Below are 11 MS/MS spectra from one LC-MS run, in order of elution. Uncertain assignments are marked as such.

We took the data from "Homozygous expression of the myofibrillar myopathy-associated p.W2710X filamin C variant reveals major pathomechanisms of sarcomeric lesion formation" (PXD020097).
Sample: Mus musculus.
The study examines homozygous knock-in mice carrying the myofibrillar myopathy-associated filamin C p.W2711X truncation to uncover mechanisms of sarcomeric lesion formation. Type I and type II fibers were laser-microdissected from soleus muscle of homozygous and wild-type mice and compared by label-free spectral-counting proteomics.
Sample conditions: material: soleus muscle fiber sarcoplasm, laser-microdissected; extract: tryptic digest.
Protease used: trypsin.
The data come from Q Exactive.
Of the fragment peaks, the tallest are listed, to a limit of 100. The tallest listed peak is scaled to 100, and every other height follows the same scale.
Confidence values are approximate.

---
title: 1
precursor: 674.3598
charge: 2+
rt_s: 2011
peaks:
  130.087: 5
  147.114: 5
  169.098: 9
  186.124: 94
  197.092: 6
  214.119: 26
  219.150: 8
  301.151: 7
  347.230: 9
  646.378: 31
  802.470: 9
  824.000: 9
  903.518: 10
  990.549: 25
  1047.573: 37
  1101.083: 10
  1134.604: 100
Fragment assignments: 1134.604 y11 | 186.124 a2 | 1047.573 y10 | 646.378 y6 | 214.119 b2 | 990.549 y9 | 903.518 y8 | 347.230 y3 | 802.470 y7 | 301.151 b3 | 197.092 b2-NH3 | 147.114 y1 | 130.087 y1-NH3
Proposed sequence: NVSGSTK[+27.9949]AEVTVK
Reliability: 90%
Elemental formula: C56H98N16O22
Monoisotopic mass: 1346.7042 Da
Taxon: Mus musculus
Order not fixed by the main ion series: N1-V2, A8-V10, T11-V12

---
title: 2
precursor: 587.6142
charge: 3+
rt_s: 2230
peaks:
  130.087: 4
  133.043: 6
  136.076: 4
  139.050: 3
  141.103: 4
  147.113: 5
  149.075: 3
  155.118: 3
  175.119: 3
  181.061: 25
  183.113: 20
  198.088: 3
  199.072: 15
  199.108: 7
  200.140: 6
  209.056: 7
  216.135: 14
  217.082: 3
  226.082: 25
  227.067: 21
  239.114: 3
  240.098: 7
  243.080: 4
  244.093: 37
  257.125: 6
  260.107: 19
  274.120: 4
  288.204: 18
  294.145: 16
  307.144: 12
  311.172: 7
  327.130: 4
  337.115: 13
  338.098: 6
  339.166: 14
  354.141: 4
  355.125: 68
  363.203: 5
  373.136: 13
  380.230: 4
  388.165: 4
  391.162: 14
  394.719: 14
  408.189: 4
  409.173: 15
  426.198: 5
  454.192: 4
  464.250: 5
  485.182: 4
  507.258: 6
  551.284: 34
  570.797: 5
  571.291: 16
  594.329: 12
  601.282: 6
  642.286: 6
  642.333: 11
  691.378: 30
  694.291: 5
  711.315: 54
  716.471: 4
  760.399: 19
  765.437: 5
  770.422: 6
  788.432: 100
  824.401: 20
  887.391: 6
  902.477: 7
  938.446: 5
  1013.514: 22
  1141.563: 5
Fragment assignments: 788.432 y6 | 355.125 b3-H2O | 691.378 y5 | 1013.514 y8-NH3 | 227.067 b2-H2O | 571.291 y9-NH3++ | 394.719 y6++ | 373.136 b3 | 594.329 y4 | 902.477 y7 | 770.422 y6-H2O | 507.258 y8-NH3++ | 147.113 y1 | 1141.563 y9-NH3 | 570.797 y9-H2O++ | 454.192 b4-H2O | 388.165 int(MQQ) | 130.087 y1-NH3 | 380.230 int(PPK[+57.0215]) | 217.082 a2
Proposed sequence: EDQVMQQNPPK[+57.0215]FDK
Reliability: 25%
Alternative assignments: EDQVMQQNPPKFD[+57.0215]K (prob. 15%)
The fragments leave the site open.

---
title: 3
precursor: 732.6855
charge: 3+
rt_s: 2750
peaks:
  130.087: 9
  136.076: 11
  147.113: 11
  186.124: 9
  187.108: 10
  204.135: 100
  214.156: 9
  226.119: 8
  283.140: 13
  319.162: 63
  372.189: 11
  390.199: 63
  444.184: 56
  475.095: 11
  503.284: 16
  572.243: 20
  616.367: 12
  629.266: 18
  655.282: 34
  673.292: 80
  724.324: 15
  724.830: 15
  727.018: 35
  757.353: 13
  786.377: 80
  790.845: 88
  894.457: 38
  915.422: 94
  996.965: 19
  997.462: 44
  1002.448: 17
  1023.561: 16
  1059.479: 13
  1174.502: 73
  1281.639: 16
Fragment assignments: 204.135 y2 | 915.422 b7 | 790.845 b13++ | 786.377 b6 | 673.292 b5 | 1174.502 b10 | 319.162 y3 | 390.199 y4 | 444.184 b3 | 997.462 b17++ M+1 | 894.457 y8 | 727.018 p-NH3+++ | 655.282 b5-H2O | 572.243 b4 | 996.965 b17++ | 1002.448 b8 | 1281.639 y12 | 503.284 y5 | 724.830 b12-H2O++ M+1 | 724.324 b12-H2O++ | 1059.479 b9 | 616.367 y6 | 372.189 y4-H2O | 136.076 imm(Y) | 147.113 y1 | 187.108 y2-NH3 | 130.087 y1-NH3 | 186.124 y2-H2O
Proposed sequence: [+57.0215]-RDDQTLESGDKYDIIADGK
Reliability: 70%

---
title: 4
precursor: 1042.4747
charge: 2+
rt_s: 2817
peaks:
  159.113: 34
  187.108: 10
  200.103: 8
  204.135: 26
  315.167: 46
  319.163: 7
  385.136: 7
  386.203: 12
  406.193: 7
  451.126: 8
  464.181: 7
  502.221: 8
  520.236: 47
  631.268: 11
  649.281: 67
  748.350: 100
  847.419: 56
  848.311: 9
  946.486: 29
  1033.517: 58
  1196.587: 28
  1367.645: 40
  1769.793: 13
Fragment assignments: 748.350 y7 | 649.281 y6 | 1033.517 y10 | 847.419 y8 | 520.236 y5 | 315.167 b3 | 1367.645 y13 | 159.113 a2 | 946.486 y9 | 1196.587 y11 | 204.135 y2 | 1769.793 y17 | 386.203 b4 | 631.268 y6-H2O | 187.108 b2 | 200.103 int(QA) | 502.221 y5-H2O | 464.181 int(EGNY) | 406.193 y4 | 319.163 y3
Proposed sequence: SVQASDEGNYSVVVENSDGK
Reliability: 99%
Elemental formula: C85H134N24O37
Monoisotopic mass: 2082.9342 Da
Taxon: Mus musculus
Order not fixed by the main ion series: S1-V2, S5-E7, G8-N9, G19-K20

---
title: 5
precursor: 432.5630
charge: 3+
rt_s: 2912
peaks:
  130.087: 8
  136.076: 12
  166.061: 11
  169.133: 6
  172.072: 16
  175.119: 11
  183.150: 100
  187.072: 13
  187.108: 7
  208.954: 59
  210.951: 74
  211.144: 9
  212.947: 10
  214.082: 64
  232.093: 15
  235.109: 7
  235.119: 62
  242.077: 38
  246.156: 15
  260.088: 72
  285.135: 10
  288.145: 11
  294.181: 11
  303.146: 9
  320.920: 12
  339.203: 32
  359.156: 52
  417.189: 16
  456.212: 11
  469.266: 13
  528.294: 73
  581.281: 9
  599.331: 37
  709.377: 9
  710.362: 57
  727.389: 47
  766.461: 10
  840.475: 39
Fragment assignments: 183.150 int(PI-CO) | 528.294 y4 | 260.088 b2 | 235.119 int(PH) | 710.362 y6-NH3 | 359.156 b3 | 727.389 y6 | 840.475 y7 | 242.077 b2-H2O | 599.331 y5 | 339.203 int(PIQ) | 232.093 a2 | 469.266 y8++ | 294.181 y2 | 456.212 b4 | 285.135 int(HF) | 211.144 int(PI) | 130.087 y1-NH3
Proposed sequence: [+57.0215]-SDVPIQAPHFK
Reliability: 75%

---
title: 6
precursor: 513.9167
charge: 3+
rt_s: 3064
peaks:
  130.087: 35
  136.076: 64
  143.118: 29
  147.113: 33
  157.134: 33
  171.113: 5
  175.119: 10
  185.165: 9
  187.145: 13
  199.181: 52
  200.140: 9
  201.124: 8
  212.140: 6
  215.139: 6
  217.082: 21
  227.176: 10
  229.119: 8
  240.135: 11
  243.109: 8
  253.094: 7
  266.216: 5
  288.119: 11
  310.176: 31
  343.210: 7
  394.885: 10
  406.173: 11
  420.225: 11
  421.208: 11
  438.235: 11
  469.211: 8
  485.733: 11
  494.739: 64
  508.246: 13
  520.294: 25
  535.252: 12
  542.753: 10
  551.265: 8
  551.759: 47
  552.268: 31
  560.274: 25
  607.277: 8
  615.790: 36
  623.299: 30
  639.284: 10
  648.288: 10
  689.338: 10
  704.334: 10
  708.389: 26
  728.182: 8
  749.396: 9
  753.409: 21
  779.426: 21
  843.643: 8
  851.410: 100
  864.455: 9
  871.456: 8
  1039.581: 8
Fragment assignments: 851.410 b8 | 494.739 b9++ | 136.076 imm(Y) | 199.181 a2 | 551.759 b10++ | 615.790 b11++ | 130.087 y1-NH3 | 147.113 y1 | 310.176 y2 | 623.299 b6 | 143.118 int(LG-CO) | 508.246 p-NH3+++ | 535.252 y4-NH3 | 420.225 y3-H2O | 406.173 int(NQY) | 485.733 b9-H2O++ | 421.208 y3-NH3 | 438.235 y3 | 542.753 b10-H2O++ | 689.338 y5 | 648.288 y11-H2O++ | 227.176 b2 | 607.277 b11-NH3++ | 229.119 int(ID) | 243.109 int(NQ) | 201.124 int(SL) | 253.094 int(DH) | 171.113 int(LG)
Proposed sequence: LLGSLDIDHNQYK and an aluminium ion in place of three protons (+23.958 Da), position not fixed by the fragments
Reliability: 90%

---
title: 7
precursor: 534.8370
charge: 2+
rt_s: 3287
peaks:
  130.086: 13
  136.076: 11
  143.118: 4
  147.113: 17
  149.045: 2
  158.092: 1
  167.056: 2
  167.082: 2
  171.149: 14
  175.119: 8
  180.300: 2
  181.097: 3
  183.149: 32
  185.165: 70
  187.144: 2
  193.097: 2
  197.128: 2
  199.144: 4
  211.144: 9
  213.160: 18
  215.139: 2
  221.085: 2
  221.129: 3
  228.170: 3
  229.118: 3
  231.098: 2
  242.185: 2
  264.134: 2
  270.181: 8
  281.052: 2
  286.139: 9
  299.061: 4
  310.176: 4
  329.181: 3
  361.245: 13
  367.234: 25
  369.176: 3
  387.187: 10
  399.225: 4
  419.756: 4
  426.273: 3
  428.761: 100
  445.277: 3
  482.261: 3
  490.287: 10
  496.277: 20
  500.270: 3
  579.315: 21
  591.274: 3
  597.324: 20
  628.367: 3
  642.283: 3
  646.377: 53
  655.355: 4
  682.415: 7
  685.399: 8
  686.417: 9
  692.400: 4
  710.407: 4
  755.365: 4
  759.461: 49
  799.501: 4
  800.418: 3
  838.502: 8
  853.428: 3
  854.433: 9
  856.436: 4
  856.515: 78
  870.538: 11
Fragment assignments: 428.761 y7++ | 856.515 y7 | 185.165 a2 | 646.377 y5 | 759.461 y6 | 183.149 int(PL-CO) | 367.234 int(PLK[+27.9949]) | 597.324 int(PLK[+27.9949]ET) | 496.277 int(PLK[+27.9949]E) | 213.160 b2 | 147.113 y1 | 361.245 y3 | 130.086 y1-NH3 | 490.287 y4 | 387.187 int(K[+27.9949]ET) | 211.144 int(PL) | 286.139 int(K[+27.9949]E) | 838.502 y7-H2O | 270.181 int(LK[+27.9949]) | 399.225 int(LK[+27.9949]E) | 419.756 y7-H2O++ | 710.407 int(PLK[+27.9949]ETI) | 500.270 int(LK[+27.9949]ET) | 369.176 int(K[+27.9949]ET-H2O) | 628.367 y5-H2O | 242.185 y2-H2O | 187.144 int(TI-CO) | 197.128 int(VP) | 215.139 int(TI) | 231.098 int(ET)
Proposed sequence: LVPLK[+27.9949]ETIK
Reliability: 90%
Elemental formula: C50H89N11O14
Monoisotopic mass: 1067.6590 Da
Taxon: Mus musculus
Order not fixed by the main ion series: L1-V2, T7-I8

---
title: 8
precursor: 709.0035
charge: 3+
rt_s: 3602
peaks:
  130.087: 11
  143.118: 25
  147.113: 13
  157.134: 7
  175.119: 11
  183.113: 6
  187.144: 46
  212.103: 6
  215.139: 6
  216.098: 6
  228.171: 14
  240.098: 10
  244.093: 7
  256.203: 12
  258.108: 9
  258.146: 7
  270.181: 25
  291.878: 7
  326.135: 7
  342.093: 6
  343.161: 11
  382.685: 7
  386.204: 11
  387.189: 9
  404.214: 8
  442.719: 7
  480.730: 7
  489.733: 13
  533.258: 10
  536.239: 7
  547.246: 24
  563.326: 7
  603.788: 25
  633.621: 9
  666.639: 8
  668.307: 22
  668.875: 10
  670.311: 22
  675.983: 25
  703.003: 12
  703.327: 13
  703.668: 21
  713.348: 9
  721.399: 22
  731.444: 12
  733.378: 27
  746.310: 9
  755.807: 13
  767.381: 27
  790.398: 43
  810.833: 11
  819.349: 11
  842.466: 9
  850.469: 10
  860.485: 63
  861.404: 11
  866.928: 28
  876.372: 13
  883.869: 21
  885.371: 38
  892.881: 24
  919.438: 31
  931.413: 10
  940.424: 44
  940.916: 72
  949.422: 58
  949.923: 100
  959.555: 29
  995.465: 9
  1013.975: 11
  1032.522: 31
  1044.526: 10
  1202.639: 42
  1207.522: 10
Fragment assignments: 949.923 y16++ M+1 | 940.916 y16-NH3++ | 949.422 y16++ | 940.424 y16-H2O++ | 790.398 y7 | 1032.522 y9 | 919.438 y8 | 733.378 y6 | 603.788 b10++ | 675.983 y17+++ | 892.881 y15++ | 547.246 b9++ | 668.307 b11++ | 883.869 y15-H2O++ | 228.171 b2 | 489.733 b8++ | 147.113 y1 | 703.327 p-NH3+++ | 703.003 p-H2O+++ | 130.087 y1-NH3 | 343.161 int(QVD) | 386.204 y3-H2O | 861.404 b15++ | 533.258 y4 | 240.098 int(EQ-H2O) | 387.189 y3-NH3 | 258.108 int(EQ) | 404.214 y3 | 382.685 b6++ | 480.730 b8-H2O++ | 258.146 y2-H2O
Proposed sequence: VKLEQQVDDLEGSLEQEK plus a calcium ion in place of two protons (+37.947 Da), site not determined
Reliability: 90%

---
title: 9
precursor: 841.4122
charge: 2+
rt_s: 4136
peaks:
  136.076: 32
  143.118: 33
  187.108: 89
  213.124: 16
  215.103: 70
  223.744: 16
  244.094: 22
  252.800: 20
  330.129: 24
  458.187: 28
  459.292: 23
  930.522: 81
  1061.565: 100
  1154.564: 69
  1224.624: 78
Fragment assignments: 1061.565 y9 | 187.108 a2 | 930.522 y8 | 1224.624 y10 | 215.103 b2 | 136.076 imm(Y) | 458.187 b5 | 330.129 b3 | 459.292 y4 | 244.094 int(DGA)
Proposed sequence: DVDGAYMTK[+27.9949]VDLQAK
Reliability: 35%

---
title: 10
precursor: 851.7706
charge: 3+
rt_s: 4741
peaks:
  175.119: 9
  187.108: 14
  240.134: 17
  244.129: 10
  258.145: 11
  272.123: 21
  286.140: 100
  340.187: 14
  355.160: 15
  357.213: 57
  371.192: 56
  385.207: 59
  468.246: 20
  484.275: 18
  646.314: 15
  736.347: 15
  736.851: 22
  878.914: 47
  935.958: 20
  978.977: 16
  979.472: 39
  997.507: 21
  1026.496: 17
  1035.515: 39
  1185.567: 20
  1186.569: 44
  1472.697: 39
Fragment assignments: 286.140 b3 | 385.207 b4 | 357.213 a4 | 371.192 y6-H2O++ | 878.914 y16++ | 1035.515 y19++ | 736.851 y13++ M+1 | 997.507 y8 | 272.123 int(GDV) | 1185.567 y10 | 484.275 b5 | 978.977 y18++ | 736.347 y13++ | 646.314 y5 | 258.145 a3 | 244.129 y2-NH3
Proposed sequence: IGDVVLSIDGISAQGMTHLE[+57.0215]AQNK
Reliability: 30%
Alternative assignments: IGDVVLSIDGISAQGMTH[+57.0215]LEAQNK (prob. 5%)
The fragments leave the site open.

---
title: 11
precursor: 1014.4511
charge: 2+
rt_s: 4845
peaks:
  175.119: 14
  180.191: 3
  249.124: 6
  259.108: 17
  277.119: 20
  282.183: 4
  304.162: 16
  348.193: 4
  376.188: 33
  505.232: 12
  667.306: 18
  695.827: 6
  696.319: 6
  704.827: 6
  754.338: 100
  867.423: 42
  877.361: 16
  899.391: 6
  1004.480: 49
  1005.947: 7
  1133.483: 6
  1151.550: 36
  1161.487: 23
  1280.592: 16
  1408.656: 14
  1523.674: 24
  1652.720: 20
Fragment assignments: 754.338 y6 | 1004.480 y8 | 867.423 y7 | 1151.550 y9 | 376.188 b3 | 1523.674 y12 | 1161.487 b9 | 277.119 b2 | 1652.720 y13 | 667.306 y5 | 259.108 b2-H2O | 877.361 b7 | 304.162 y2 | 1280.592 y10 | 1408.656 y11 | 175.119 y1 | 505.232 b4 | 1005.947 p-NH3++ | 249.124 a2 | 695.827 y11-H2O++ | 696.319 y11-NH3++ | 704.827 y11++ | 348.193 a3
Proposed sequence: [+27.9949]-TFVEDQEFHISSFEER
Reliability: 90%
Elemental formula: C90H126N22O32
Monoisotopic mass: 2026.8909 Da
Taxon: Mus musculus
Order not fixed by the main ion series: T1-F2, S12-E14